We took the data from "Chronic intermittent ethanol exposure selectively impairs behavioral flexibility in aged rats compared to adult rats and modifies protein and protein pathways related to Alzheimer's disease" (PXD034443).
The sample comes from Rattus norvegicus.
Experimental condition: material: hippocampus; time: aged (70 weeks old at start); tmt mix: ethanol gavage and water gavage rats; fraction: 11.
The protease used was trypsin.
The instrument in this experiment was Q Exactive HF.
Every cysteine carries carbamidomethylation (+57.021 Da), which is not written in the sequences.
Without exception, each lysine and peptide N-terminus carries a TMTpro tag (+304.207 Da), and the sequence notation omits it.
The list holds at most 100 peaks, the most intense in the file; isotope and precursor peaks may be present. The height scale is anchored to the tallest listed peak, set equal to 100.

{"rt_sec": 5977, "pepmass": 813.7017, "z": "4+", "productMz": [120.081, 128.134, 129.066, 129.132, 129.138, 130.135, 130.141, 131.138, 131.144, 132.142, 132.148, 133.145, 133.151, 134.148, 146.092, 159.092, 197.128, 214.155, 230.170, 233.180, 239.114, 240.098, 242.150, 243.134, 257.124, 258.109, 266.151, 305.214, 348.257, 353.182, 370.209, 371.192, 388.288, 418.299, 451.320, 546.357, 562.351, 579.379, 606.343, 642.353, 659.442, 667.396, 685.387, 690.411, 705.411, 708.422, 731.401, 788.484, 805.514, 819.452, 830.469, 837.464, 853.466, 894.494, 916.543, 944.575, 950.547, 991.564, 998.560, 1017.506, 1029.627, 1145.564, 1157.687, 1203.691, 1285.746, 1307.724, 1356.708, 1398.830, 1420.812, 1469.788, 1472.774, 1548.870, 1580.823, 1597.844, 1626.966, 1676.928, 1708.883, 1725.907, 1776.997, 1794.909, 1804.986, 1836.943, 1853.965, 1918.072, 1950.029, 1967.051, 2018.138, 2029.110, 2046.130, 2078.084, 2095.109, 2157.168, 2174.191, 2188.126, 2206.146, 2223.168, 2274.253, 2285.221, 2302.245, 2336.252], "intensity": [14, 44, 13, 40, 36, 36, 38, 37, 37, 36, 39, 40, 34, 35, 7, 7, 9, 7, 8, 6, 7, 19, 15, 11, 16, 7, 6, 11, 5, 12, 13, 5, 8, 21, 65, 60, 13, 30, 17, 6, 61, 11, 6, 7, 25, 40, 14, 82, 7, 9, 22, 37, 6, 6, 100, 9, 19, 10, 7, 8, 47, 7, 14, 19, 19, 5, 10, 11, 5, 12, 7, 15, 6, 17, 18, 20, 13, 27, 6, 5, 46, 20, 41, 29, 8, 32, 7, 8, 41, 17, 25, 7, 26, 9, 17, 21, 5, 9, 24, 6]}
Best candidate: no peptide assigned